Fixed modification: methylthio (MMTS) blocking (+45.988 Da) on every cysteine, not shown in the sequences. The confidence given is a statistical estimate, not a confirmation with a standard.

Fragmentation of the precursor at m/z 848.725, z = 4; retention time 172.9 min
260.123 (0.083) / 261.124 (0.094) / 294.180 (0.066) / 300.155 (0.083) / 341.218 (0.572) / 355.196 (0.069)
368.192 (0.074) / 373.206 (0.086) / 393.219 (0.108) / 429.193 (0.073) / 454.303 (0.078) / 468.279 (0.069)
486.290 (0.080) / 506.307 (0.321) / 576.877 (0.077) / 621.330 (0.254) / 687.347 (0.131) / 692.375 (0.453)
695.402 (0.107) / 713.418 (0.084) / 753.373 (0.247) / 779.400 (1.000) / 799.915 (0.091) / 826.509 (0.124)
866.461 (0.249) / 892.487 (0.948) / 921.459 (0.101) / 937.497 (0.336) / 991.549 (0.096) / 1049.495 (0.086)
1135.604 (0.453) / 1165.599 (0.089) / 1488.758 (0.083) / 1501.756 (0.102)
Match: NILITSALPYVNNVPHLGNIIGSVLSADIFAR
Reliability: 90%
Lower-ranked matches: n/a
Calculated monoisotopic mass: 3390.8664 Da
Matched intensity: 73%
Source protein: Methionine--tRNA ligase, cytoplasmic (MES1, P00958)
Species: Saccharomyces cerevisiae
Observed mass: 3390.871 Da
Stretches of unproven order: N1-L3, T5-A7, P9-I21, G22-S23, F30-R32
Assigned peaks:
779.400 y7
892.487 y8
341.218 b3
692.375 y6
1135.604 y11
506.307 y4
621.330 y5
687.347 int PYVNNV
826.509 b8
393.219 y3
695.402 b7-H2O
991.549 y9
261.124 int PY
373.206 int ITSA
713.418 b7
300.155 int ADI
260.123 int TSA
454.303 b4

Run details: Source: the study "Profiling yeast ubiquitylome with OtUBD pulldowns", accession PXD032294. The sample derives from Saccharomyces cerevisiae. Sample conditions: material: whole cell lysate, affinity pulldown eluate; medium: YPD; time: mid-exponential phase. Proteins were cut into peptides with trypsin. Acquired on Q Exactive.